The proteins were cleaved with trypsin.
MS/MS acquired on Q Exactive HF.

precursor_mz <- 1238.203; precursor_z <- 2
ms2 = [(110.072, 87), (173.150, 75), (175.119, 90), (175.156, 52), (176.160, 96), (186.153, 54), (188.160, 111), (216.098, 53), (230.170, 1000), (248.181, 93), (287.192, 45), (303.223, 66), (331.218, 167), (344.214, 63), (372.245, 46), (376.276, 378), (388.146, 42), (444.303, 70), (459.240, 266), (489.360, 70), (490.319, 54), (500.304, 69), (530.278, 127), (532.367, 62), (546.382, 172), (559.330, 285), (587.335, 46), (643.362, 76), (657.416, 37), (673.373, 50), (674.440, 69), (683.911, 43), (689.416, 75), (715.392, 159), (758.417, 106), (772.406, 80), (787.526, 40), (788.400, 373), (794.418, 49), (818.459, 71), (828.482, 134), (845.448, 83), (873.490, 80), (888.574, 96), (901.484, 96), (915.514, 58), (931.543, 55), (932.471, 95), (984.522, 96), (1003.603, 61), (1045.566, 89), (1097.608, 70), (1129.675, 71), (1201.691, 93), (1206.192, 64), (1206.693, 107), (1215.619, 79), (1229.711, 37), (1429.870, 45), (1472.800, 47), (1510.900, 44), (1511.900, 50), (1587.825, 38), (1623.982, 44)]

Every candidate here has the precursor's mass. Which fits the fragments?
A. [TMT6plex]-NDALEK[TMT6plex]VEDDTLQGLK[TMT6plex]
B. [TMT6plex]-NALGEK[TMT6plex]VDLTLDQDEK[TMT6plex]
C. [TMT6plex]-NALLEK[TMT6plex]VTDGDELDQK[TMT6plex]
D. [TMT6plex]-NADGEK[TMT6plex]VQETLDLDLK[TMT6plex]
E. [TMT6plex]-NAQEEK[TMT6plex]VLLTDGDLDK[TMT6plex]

Candidate A. b and y ions matched: 16 for A, 2 for B, 2 for C, 5 for D and 2 for E.

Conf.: confident
Ions assigned: 230.170 [tag ion] | 376.276 [y1] | 459.240 [b2] | 546.382 [y3] | 530.278 [b3] | 901.484 [b12++] | 888.574 [y6] | 772.406 [b5] | 643.362 [b4] | 489.360 [y2] | 674.440 [y4] | 344.214 [b1] | 1003.603 [y7] | 794.418 [b10++] | 1472.800 [b9] | 787.526 [y5] | 1587.825 [b10] | 657.416 [y4-NH3]